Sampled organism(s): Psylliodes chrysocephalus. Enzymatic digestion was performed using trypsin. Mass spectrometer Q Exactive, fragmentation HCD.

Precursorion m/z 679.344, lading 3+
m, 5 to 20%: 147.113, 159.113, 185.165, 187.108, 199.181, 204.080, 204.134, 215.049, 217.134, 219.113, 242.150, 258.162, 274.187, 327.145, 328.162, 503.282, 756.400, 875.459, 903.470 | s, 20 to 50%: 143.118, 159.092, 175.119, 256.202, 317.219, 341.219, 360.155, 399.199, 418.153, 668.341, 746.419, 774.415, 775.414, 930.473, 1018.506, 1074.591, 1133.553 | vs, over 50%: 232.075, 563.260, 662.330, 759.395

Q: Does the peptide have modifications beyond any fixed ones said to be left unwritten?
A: Yes, it has carbamidomethylation on C14.

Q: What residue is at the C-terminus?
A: Arginine, written R.

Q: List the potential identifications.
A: KFPNSISPFDQLVC[+57.0215]EVR, strong

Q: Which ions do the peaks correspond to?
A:
y1 +R 175.119
y2 +V 274.187
y4 +C[+57.0215]E 563.260
y5 +V 662.330
y6 +L 775.414
y7 +Q 903.470
y8 +D 1018.506
b7 774.415
b10 +PFD 1133.553
b2-H2O 258.162
b7-H2O 756.400
a7 746.419
internal QLV 341.219
internal PFD 360.155

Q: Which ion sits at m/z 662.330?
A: m/z: 662.330 | Ion: y5 | Description: the last 5 residues (VCEVR), charge 1+

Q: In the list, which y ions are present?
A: y1, y2, y4, y5, y6, y7 and y8.